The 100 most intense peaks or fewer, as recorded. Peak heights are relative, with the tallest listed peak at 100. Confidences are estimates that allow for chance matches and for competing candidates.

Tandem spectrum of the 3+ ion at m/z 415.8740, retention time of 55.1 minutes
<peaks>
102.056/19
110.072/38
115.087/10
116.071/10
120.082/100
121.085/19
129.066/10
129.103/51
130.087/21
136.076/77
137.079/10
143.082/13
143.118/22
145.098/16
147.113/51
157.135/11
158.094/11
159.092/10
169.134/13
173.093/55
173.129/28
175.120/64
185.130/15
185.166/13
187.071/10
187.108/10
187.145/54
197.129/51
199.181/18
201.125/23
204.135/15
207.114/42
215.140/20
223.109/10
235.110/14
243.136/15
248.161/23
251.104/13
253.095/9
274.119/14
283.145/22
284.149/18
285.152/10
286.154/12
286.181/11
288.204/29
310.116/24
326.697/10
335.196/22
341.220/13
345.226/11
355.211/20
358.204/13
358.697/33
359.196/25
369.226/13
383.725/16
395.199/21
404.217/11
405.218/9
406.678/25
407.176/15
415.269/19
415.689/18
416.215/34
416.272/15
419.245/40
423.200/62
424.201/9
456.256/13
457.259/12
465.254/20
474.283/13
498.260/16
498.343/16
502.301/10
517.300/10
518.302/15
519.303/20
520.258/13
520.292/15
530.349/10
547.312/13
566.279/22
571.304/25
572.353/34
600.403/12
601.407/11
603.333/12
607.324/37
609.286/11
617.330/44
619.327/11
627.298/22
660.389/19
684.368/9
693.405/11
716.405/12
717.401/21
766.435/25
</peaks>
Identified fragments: {"147.113": "y1 +K", "248.161": "y2 +T", "335.196": "y3 +S", "498.260": "y4 +Y", "627.298": "y5 +E", "253.095": "b2 +DH", "310.116": "b3 +G", "423.200": "b4 +L", "520.258": "b5 +P", "619.327": "b6 +V", "129.103": "y1-H2O", "130.087": "y1-NH3", "116.071": "y2-NH3²⁺", "159.092": "y3-H2O²⁺", "609.286": "y5-H2O", "102.056": "E immonium", "110.072": "H immonium", "136.076": "Y immonium", "137.079": "Y immonium+i", "424.201": "b4+i"}
Top hit: DHGLPVEYSTK
Assignment confidence: very strong
Lower-ranked matches: none
Elemental formula: C55H84N14O19
Bonds covered: 9 of 10

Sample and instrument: Protein digestion was performed with trypsin. Precursors were fragmented using HCD.